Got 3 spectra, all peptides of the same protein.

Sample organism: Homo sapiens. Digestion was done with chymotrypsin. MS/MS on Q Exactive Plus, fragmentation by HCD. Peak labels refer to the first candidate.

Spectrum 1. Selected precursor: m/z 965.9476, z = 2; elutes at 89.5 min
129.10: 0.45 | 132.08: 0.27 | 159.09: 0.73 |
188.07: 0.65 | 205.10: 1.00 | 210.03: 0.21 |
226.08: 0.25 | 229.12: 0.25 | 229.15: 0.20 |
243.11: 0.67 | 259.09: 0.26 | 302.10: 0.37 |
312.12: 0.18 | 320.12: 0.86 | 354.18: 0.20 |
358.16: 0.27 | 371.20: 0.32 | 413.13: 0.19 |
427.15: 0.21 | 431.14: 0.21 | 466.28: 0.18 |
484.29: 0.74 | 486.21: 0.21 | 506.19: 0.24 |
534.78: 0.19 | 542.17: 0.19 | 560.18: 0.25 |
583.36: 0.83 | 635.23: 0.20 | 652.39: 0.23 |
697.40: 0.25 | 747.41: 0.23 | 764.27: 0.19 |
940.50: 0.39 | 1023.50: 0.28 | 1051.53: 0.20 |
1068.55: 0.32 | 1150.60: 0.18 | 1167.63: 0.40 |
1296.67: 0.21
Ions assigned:
- y1, 205.10
- y2, 320.12
- y4, 506.19
- y5, 635.23
- y6, 764.27
- b2, 243.11
- b3, 371.20
- b4, 484.29
- b5, 583.36
- b6, 697.40
- b8, 940.50
- b9, 1068.55
- b9++, 534.78
- b10, 1167.63
- b11, 1296.67
- b2-NH3, 226.08
- b3-NH3, 354.18
- b4-H2O, 466.28
- b9-NH3, 1051.53
- b10-NH3, 1150.60
- int. VE, 229.12
- int. EE, 259.09
- int. ADD, 302.10
- int. EADD, 431.14
- imm. W, 159.09
Best hit: NQKIVNGWQVEEADDW (prob. 0.99)

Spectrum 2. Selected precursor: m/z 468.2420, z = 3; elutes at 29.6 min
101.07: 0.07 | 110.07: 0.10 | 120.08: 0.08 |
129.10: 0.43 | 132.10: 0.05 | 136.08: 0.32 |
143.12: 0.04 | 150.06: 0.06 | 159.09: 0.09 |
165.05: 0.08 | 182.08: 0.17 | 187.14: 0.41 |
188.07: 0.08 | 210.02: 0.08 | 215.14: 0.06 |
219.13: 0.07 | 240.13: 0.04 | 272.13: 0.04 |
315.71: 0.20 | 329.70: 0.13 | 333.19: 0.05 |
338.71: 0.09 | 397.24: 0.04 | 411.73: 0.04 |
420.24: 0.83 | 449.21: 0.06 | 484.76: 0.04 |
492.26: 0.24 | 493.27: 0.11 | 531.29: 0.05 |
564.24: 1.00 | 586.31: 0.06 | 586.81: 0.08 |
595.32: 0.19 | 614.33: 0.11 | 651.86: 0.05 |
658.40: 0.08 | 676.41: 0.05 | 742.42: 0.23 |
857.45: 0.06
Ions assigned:
- y1, 182.08
- y4, 614.33
- y5, 742.42
- y6++, 420.24
- b3, 449.21
- b4, 564.24
- int. RD, 272.13
- int. PKRIY, 658.40
- imm. Y, 136.08
Best hit: YERDPKRIYY (prob. 0.99)

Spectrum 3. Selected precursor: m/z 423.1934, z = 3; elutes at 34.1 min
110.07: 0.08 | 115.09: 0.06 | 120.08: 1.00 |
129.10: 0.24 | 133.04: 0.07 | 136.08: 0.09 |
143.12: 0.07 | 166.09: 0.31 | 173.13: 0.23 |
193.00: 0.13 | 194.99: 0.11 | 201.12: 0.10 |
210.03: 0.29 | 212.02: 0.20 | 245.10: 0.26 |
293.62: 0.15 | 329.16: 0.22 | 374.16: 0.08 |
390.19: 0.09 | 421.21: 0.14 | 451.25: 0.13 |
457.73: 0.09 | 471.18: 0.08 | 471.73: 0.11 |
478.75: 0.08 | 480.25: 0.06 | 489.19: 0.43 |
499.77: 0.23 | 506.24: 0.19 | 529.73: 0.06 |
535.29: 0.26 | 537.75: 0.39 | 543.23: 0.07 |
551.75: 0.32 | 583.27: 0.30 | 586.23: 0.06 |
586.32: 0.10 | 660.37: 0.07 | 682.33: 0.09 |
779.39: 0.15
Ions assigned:
- y1, 166.09
- y4, 583.27
- y5, 682.33
- y6, 779.39
- b3, 374.16
- b4, 489.19
- b4++, 245.10
- b5, 586.23
- b5++, 293.62
- b7++, 421.21
- b8++, 471.73
- b9++, 551.75
- b4-H2O, 471.18
- b9-NH3++, 543.23
- imm. F, 120.08
- imm. C(cam), 133.04
Best hit: GC[Carbamidomethyl]RDPVRTC[Carbamidomethyl]F (prob. 0.99)

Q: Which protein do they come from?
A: Glycogen phosphorylase, brain form (PYGB, P11216).

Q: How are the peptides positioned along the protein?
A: YERDPKRIYY (76-85), NQKIVNGWQVEEADDW (168-183), GCRDPVRTCF (318-327).

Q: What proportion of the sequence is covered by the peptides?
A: 4%, that is 36 of 843 residues.